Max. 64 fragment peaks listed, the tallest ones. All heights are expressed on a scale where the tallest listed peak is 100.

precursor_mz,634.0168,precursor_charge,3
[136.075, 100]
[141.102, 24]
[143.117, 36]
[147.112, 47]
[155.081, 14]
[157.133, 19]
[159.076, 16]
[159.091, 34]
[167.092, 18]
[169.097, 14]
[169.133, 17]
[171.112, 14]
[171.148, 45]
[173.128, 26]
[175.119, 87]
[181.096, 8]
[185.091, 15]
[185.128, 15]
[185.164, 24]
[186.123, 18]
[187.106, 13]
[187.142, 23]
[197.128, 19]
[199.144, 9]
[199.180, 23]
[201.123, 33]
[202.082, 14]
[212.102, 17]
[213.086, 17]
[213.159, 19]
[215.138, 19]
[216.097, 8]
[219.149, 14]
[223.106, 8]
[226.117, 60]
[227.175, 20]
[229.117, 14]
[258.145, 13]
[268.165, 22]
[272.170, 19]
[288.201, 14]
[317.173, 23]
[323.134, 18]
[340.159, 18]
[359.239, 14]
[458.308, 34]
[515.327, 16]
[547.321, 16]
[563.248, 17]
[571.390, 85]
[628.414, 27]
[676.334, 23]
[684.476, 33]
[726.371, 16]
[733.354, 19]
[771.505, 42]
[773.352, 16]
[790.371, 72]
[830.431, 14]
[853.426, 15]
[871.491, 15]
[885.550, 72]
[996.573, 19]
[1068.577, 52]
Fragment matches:
ion	m/z
y1 +R	175.12
y2 +L	288.20
y3 +A	359.24
y4 +V	458.31
y5 +I	571.39
y6 +I	684.48
y7 +S	771.51
y8 +N	885.55
b1 +[Carbamidomethyl]-K	186.12
b4 +TM[Oxidation]E	563.25
b5 +I	676.33
b6 +N	790.37
y9-NH3	996.57
y10-NH3^2+	547.32
b6-CH4SO	726.37
b6-NH3	773.35
internal NPQ	340.16
Sequences that fit:
* [Carbamidomethyl]-KTM[Oxidation]EINPQNSIIVALR	medium, 80%
* K[Carbamidomethyl]TM[Oxidation]EINPQNSIIVALR	very low, 10%
From protein: Histidine kinase/HSP90-like ATPase domain-containing protein (PHATRDRAFT_55230, B7GES3)

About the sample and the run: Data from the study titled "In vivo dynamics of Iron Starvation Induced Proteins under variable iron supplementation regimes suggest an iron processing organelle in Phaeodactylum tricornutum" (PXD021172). Biological source: Phaeodactylum tricornutum. Cells grown in Mf medium, then 3 days iron-deficient ± 1 µM Ga(III)-DFCH; sonication with digitonin, acetone precipitation, trypsin digestion, ZipTip desalting; nanoLC C18 50 cm, 2 h gradient, Q Exactive Plus, HCD Top20 DDA. Sample conditions: material: cells. enzyme=trypsin. Analysis was carried out on Q Exactive Plus.